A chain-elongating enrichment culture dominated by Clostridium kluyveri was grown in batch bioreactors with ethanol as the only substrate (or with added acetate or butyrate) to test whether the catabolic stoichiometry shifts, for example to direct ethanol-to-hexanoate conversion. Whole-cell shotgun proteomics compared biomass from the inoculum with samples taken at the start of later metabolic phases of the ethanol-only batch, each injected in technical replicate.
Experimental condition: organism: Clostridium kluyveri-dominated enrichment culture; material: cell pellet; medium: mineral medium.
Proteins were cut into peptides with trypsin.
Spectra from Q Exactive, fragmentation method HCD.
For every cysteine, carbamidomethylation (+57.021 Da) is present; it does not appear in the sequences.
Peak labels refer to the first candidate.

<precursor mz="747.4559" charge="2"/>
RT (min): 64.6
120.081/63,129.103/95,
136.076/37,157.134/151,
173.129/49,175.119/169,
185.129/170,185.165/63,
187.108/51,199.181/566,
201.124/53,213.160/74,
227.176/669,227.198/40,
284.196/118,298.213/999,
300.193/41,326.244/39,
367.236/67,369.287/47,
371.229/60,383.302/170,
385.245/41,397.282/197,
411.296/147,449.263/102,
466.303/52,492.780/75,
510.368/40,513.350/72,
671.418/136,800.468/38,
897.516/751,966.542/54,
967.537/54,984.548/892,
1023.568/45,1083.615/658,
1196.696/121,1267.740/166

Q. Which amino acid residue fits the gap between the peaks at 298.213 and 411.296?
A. The residue matching the gap of 113.083 is leucine or isoleucine (L/I), residue mass 113.084.

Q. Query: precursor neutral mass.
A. A neutral mass of 1492.897 Da follows from (m/z − 1.00728) × 2.

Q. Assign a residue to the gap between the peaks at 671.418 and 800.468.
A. The gap comes to 129.050. The residue that fits is glutamate (E), residue mass 129.043.

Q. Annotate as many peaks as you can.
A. 175.119: y1, 513.350: y4, 671.418: y6, 800.468: y7, 897.516: y8, 449.263: y8^2+, 984.548: y9, 492.780: y9^2+, 1083.615: y10, 1196.696: y11, 1267.740: y12, 227.176: b2, 298.213: b3, 411.296: b4, 510.368: b5, 966.542: y9-H2O, 199.181: a2, 383.302: a4, 157.134: internal IA-CO, 185.129: internal IA, 185.165: internal IV-CO, 187.108: internal VS, 213.160: internal IV, 284.196: internal AIV, 300.193: internal IVS, 371.229: internal AIVS, 397.282: internal IAIV, 967.537: y9-H2O isotope

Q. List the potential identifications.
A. LIAIVSPESAPIKR (99%)

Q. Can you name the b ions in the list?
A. b2, b3, b4 and b5.

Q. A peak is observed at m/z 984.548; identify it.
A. Ion: y9. m/z: 984.548. Corresponds to the last 9 residues (SPESAPIKR), charge 1+.